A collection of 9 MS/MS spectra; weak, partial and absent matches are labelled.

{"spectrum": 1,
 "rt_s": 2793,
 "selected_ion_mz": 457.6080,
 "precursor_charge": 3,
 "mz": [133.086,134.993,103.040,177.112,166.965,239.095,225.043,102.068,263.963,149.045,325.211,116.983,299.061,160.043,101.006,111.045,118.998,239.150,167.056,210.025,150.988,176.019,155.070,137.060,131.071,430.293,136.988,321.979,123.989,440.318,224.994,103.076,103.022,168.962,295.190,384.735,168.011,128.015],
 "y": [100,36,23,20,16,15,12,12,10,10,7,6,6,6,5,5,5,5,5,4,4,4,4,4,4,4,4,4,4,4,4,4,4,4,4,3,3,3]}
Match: unidentified
Precursor neutral mass: 1369.802 Da

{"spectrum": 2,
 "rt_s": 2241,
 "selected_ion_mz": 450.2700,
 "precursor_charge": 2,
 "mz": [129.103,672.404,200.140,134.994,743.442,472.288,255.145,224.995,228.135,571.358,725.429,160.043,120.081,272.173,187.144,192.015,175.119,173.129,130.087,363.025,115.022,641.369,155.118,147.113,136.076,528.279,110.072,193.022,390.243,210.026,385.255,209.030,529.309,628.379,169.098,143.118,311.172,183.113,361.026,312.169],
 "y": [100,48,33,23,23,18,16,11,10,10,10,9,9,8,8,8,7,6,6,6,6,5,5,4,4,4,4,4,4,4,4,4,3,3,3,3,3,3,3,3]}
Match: no peptide assigned
Precursor neutral mass: 898.525 Da

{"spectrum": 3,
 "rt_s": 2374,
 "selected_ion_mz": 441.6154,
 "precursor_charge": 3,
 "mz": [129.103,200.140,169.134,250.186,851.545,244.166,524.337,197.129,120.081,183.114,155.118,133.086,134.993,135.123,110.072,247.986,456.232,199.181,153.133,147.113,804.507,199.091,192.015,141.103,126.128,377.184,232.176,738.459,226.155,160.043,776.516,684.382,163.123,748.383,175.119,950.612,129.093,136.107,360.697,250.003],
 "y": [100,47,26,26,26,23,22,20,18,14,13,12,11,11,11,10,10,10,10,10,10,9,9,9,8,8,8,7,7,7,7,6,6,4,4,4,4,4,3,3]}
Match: FKPVIQRPLPK
Assignment confidence: 98%
Calculated mass: 1321.8234 Da
Explained intensity: 39%
Bond coverage: 6 of 10
Precursor neutral mass: 1321.824 Da
Stretches of unproven order: F1-K2, Q6-L9
Annotated peaks: F immonium 120.081, y1-H2O 129.103, y1 147.113, y2-H2O 226.155, y2 244.166, y9^2+ 524.337, y6 738.459, y7 851.545, y8 950.612

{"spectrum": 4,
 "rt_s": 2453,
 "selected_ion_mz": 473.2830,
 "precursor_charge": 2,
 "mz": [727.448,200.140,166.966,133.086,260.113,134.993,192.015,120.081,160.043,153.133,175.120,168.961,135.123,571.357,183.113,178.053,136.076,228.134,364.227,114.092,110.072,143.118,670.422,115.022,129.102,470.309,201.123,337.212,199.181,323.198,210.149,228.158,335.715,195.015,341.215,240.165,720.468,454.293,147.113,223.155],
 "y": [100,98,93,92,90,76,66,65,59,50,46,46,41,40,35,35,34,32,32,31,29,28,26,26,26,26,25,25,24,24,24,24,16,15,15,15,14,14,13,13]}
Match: not identified
Precursor neutral mass: 944.551 Da

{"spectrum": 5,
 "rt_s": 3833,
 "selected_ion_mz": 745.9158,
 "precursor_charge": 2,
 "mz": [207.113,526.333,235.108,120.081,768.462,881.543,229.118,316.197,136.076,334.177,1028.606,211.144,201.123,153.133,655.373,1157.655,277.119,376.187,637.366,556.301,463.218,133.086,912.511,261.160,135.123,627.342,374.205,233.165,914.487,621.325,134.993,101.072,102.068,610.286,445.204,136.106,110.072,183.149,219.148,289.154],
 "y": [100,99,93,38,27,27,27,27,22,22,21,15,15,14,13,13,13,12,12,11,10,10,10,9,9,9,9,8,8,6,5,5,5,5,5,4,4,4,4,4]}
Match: unassigned
Precursor neutral mass: 1489.817 Da

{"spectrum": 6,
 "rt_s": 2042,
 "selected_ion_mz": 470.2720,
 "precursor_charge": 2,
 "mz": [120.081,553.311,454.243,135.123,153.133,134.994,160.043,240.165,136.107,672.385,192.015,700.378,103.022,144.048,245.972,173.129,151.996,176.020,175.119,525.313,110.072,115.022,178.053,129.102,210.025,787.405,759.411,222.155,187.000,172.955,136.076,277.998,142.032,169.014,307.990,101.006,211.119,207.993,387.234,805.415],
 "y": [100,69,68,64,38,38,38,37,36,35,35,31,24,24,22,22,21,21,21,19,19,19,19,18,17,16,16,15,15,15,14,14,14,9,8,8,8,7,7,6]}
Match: unknown
Precursor neutral mass: 938.529 Da

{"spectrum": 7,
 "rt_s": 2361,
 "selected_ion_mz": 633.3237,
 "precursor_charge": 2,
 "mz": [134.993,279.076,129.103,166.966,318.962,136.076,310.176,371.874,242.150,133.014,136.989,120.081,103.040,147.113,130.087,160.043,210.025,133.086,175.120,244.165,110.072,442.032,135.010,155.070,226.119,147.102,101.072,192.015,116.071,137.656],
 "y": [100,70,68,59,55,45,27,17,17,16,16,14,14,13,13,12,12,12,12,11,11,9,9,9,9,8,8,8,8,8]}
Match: unidentified
Precursor neutral mass: 1264.633 Da

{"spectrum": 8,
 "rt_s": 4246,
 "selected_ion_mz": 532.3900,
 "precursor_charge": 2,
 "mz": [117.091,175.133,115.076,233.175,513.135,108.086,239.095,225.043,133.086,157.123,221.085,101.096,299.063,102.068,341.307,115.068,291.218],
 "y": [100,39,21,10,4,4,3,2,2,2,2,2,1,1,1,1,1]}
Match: unassigned
Precursor neutral mass: 1062.765 Da

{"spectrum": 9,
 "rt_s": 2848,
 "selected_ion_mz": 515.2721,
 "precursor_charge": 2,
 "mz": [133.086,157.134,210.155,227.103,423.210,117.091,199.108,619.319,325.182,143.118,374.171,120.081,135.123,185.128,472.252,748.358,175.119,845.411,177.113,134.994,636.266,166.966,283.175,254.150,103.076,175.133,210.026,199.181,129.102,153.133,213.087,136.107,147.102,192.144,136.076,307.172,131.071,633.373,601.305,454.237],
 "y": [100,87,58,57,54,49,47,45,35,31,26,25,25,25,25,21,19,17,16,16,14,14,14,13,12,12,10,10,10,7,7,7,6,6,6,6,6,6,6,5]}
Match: no reliable match
Precursor neutral mass: 1028.530 Da

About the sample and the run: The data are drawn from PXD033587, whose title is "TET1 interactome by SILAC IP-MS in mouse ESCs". The biological material was derived from Mus musculus. Proteins were proteolysed with trypsin. Measured on LTQ Orbitrap Velos (HCD).